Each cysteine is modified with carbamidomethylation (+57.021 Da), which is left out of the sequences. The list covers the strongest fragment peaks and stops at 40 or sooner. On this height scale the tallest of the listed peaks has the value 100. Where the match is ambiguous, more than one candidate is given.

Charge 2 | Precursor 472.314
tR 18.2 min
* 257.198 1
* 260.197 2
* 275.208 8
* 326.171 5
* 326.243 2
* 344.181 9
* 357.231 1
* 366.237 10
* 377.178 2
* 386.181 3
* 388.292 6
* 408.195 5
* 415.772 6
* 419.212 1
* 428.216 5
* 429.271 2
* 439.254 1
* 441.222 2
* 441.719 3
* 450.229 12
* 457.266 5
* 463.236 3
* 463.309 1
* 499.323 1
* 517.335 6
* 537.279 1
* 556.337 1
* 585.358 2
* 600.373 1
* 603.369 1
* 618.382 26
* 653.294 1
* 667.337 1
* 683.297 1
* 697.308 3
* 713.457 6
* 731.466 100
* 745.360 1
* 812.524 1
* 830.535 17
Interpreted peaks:
m/z 275.208: y2+
m/z 388.292: y3+
m/z 517.335: y4+
m/z 618.382: y5+
m/z 731.466: y6+
m/z 366.237: y6++
m/z 830.535: y7+
m/z 415.772: y7++
m/z 326.243: b3+
m/z 556.337: b5+
m/z 257.198: y2-H2O+
m/z 499.323: y4-H2O+
m/z 600.373: y5-H2O+
m/z 713.457: y6-H2O+
m/z 357.231: y6-H2O++
m/z 812.524: y7-H2O+
m/z 463.309: precursor-H2O++
m/z 326.171: int(LTE-H2O)
m/z 344.181: int(LTE)
m/z 457.266: int(LTEL)
Candidates:
1. LVLTELKK - 99%
Formula: C44H82N10O12; Bond coverage: 6 of 7; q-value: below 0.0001; Source protein: Mutual gliding-motility protein MglA (mglA, Q1DB04); Position in protein: 186-193; Species: Myxococcus xanthus

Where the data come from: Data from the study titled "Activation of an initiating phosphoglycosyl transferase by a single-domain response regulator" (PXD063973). organism=Myxococcus xanthus DK 1622. Conditions of this sample: strain: DK1622 background; material: cells. Protease used: trypsin. Note that the data were acquired on Orbitrap Exploris 480 with HCD fragmentation.